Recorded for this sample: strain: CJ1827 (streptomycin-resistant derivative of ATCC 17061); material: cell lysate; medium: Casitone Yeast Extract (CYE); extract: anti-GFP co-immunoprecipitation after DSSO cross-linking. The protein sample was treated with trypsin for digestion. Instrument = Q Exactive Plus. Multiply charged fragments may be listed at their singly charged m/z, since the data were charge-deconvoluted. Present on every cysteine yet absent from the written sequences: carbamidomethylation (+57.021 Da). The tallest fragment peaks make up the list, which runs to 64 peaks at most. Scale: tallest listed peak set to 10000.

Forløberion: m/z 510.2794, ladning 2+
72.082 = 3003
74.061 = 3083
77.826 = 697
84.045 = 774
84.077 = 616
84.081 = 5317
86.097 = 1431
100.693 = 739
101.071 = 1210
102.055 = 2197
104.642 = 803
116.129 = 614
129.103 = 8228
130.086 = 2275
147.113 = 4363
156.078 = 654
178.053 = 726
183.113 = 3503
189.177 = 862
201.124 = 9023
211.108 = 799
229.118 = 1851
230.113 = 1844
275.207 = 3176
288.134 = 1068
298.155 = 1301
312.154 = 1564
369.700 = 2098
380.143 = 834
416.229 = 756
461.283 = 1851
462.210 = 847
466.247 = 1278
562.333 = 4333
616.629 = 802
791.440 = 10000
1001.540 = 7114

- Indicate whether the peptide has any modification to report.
  No, there is none to report.

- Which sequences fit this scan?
  EVTQTWKK (0.99)

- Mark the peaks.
    791.440 y6
  201.124 a2
  129.103 y1-18
  84.081 imm. K-17
  147.113 y1
  562.333 y4
  275.207 y2
  74.061 imm. T
  72.082 imm. V
  130.086 y1-17
  102.055 a1
  229.118 b2
  461.283 y3
  230.113 internal-TQ
  312.154 b3-18
  101.071 imm. Q
  288.134 internal-TW
  211.108 b2-18
  84.045 imm. E-18
  416.229 internal-TWK

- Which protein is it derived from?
  Uncharacterized protein (SAMN05444388_101456, A0A1M5GKI6), residues 465 to 472.

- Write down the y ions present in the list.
  y1, y2, y3, y4 and y6.

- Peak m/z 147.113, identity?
  m/z 147.113: y1, the last residue (K), charge 1+.

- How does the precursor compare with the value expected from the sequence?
  The m/z calculates to 510.2796, so the error is -0.5 ppm.